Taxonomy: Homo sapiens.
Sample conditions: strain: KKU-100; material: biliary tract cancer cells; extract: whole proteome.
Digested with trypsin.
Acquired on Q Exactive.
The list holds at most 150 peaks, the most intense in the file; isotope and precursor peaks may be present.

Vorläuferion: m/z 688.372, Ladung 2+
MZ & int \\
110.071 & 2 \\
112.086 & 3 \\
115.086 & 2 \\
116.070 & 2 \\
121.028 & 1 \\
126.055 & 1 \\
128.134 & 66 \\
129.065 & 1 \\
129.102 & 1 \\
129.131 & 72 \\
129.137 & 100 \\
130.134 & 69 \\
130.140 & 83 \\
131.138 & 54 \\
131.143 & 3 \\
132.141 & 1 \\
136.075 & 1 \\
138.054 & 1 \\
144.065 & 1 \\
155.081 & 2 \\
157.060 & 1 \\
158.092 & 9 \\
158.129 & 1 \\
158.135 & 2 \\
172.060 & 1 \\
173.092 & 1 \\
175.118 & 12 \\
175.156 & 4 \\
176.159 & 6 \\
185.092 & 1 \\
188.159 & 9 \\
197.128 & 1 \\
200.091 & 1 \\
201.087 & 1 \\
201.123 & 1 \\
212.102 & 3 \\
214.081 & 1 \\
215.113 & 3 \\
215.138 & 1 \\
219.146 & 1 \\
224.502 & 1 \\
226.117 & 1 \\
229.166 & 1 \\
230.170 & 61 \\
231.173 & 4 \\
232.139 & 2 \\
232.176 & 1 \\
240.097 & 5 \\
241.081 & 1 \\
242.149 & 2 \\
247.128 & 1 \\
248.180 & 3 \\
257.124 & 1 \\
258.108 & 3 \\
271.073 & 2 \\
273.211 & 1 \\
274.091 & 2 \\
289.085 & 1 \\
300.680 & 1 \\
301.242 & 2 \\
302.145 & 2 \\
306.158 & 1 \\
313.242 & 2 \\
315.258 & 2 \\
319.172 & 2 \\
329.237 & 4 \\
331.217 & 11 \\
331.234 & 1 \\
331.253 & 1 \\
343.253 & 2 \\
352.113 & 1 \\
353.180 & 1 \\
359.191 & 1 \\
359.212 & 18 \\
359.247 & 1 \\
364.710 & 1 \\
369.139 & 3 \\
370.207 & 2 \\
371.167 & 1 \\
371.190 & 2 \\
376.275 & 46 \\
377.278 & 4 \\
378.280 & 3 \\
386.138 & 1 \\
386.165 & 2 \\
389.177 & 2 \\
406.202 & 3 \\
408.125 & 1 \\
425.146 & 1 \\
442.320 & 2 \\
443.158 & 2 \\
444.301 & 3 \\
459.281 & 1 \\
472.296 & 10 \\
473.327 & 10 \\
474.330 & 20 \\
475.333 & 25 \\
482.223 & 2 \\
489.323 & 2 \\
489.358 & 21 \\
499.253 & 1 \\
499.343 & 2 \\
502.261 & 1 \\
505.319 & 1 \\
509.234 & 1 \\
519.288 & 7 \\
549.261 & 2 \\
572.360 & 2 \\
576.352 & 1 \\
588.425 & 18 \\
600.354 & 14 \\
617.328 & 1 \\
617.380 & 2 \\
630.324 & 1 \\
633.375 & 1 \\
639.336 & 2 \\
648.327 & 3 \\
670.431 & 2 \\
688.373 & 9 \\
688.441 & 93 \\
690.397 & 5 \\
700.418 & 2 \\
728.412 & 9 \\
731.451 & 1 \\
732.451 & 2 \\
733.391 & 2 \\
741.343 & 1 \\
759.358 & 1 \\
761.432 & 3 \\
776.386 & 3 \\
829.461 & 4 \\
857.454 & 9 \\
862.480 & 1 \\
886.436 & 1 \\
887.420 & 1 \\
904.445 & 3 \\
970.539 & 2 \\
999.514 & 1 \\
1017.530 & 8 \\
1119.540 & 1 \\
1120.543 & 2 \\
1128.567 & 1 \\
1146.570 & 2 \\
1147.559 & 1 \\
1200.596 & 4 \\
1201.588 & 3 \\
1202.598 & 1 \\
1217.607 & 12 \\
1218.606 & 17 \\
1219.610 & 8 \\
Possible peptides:
1. [TMT6plex]-EIQQELSSGR [99%]
Modified residues: a TMT 6/10/11-plex tag on the N-terminus | Molecular formula: C54[13C]4H99N16[15N]O21 | Share of listed intensity explained: 61% | Backbone bonds with an ion: 9 of 9 | Protein: Protein SON (SON, P18583) | Position in protein: 19-28 | Observed mass: 1374.729 Da | Residues the ladder does not order: none
Peak annotations:
129.137  reporter ion
130.140  reporter ion
129.131  reporter ion
130.134  reporter ion
128.134  reporter ion
230.170  intact tag
131.138  reporter ion
359.212  b1
600.354  b3
175.118  y1
331.217  a1
472.296  b2
728.412  b4
857.454  b5
688.373  p++
158.092  y1-NH3
1017.530  y9
519.288  y5
231.173  intact tag M+1
829.461  a5
131.143  reporter ion
648.327  y6
776.386  y7
444.301  a2
112.086  immonium R-NH3
215.113  y2-NH3
904.445  y8
406.202  y4
970.539  b6
232.139  y2
302.145  y3-NH3
700.418  a4
389.177  y4-NH3
371.190  int QEL
386.165  int QQE
572.360  a3
319.172  y3
370.207  int IQQ
232.176  intact tag M+2
886.436  y8-H2O
132.141  reporter ion M+1
502.261  y5-NH3
353.180  int QEL-H2O
999.514  y9-H2O
630.324  y6-H2O
499.253  int IQQE
887.420  y8-NH3
759.358  y7-NH3